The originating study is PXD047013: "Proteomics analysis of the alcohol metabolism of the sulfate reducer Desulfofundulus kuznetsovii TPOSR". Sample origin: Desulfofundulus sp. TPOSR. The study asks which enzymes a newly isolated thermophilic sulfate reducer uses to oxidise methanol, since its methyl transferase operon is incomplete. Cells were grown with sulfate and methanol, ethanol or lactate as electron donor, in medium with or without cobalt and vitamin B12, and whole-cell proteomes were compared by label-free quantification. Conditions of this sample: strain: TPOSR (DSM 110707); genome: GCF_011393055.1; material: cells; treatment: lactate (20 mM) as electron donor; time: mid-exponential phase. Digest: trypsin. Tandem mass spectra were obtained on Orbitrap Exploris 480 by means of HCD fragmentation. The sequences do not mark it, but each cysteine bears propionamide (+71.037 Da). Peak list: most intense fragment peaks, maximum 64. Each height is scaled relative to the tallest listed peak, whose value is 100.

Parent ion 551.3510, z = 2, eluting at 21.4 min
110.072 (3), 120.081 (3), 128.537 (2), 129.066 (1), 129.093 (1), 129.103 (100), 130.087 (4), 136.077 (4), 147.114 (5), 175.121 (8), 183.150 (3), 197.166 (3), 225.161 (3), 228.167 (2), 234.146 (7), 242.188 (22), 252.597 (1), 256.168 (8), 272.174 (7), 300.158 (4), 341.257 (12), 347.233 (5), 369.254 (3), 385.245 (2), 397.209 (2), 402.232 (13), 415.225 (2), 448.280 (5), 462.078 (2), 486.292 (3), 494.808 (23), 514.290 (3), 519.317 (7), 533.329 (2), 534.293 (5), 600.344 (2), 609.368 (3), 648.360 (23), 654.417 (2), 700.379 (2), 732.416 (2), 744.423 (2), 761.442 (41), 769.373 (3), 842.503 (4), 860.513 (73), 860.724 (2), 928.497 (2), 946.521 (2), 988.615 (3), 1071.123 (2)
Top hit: LKVLEATLSK, secure
Modified residues: none
Formula: C50H92N12O15
Calculated mass: 1100.6805 Da
Precursor error: +6.3 ppm
Cleavages seen: 9 of 9
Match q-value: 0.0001
Source protein: Protein RecA (recA, A0A1M6B8S5)
Position in protein: 21-30
Observed mass: 1100.687 Da
Marked peaks: 129.103 (y1-H2O), 130.087 (y1-NH3), 147.114 (y1), 225.161 (b2-NH3), 234.146 (y2), 242.188 (b2), 341.257 (b3), 347.233 (y3), 448.280 (y4), 486.292 (y9-NH3²⁺), 494.808 (y9²⁺), 519.317 (y5), 648.360 (y6), 654.417 (b6), 744.423 (y7-NH3), 761.442 (y7), 842.503 (y8-H2O), 860.513 (y8), 988.615 (y9)